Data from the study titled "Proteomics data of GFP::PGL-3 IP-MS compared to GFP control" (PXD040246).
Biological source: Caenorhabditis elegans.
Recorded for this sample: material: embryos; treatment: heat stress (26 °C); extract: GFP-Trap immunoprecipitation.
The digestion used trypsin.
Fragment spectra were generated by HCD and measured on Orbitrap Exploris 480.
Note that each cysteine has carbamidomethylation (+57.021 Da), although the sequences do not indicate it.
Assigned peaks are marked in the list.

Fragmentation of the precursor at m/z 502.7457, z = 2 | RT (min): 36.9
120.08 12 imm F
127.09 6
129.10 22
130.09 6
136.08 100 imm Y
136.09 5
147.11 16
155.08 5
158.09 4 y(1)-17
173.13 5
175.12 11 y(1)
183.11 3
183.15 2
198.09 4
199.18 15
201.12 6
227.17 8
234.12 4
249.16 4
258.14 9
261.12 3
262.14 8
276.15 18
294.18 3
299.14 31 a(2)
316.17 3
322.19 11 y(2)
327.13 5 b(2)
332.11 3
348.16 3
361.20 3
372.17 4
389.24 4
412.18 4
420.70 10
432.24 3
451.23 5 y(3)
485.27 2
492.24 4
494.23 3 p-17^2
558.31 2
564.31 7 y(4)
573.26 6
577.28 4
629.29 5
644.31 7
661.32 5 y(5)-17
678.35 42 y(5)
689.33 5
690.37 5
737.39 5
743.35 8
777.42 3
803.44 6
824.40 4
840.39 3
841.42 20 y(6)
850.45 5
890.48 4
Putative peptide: YYNIEFR, probability 0.99
Modified residues: none; Molecular formula: C48H65N11O13; Calculated monoisotopic mass: 1003.4763 Da; Intensity explained: 49%; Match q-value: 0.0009; Protein's organism: Caenorhabditis elegans